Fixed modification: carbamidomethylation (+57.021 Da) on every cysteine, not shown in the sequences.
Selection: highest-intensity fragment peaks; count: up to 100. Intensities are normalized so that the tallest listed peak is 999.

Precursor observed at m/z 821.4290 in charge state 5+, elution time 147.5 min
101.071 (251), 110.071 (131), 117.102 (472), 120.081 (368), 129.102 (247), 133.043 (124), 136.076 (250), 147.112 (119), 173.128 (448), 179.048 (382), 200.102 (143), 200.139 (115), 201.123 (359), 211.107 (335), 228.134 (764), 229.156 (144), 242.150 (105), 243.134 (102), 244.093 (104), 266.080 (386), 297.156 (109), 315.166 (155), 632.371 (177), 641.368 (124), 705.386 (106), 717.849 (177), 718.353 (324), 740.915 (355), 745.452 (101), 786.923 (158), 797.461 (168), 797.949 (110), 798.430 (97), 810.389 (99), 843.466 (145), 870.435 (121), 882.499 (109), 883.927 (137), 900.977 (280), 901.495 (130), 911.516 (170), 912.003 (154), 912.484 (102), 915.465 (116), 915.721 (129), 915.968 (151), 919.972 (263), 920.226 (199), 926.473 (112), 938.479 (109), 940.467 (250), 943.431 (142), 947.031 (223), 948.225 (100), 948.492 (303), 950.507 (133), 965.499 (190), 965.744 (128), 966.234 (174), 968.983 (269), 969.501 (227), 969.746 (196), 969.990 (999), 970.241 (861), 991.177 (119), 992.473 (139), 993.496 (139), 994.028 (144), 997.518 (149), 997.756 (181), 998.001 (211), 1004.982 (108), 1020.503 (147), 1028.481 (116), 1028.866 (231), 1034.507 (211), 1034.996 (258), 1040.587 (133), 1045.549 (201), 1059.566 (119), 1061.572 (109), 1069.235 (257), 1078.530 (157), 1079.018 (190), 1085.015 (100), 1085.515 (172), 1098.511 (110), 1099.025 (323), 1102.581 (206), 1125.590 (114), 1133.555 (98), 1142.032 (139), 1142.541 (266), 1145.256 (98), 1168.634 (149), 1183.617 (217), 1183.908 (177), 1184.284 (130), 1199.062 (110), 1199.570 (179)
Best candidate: VQSLQDEVAFLRSNHEEEVADLLAQIQASHITVERK
Match confidence: 90%
Modified residues: none
Calculated mass: 4102.1083 Da
Mass error: +0.1 ppm
Explained intensity: 25%
Cleavages seen: 17 of 35
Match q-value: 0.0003
From protein: Neurofilament medium polypeptide (NEFM, P07197)
Location: 224-259
Protein's organism: Homo sapiens
Observed mass: 4102.109 Da
Interpreted peaks: 147.112 y1 | 632.371 y5 | 745.452 y6 | 882.499 y7 | 1040.587 y9 | 1168.634 y10 | 641.368 y11++ | 705.386 y12++ | 740.915 y13++ | 797.461 y14++ | 911.516 y16++ | 947.031 y17++ | 1125.590 y20++ | 228.134 b2 | 315.166 b3 | 1199.062 b21++ | 1045.549 b28+++ | 129.102 y1-H2O | 211.107 b2-NH3 | 297.156 b3-H2O | 200.139 a2 | 101.071 imm Q | 110.071 imm H | 120.081 imm F | 1199.570 b21++ iso1

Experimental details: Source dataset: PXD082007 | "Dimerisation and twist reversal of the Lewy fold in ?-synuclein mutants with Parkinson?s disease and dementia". Sample: Homo sapiens. Sample conditions: material: brain; extract: sarkosyl-insoluble fraction; method: label-free LC-MS/MS, Q Exactive Plus. Protease for the digest: trypsin. Fragmentation = HCD.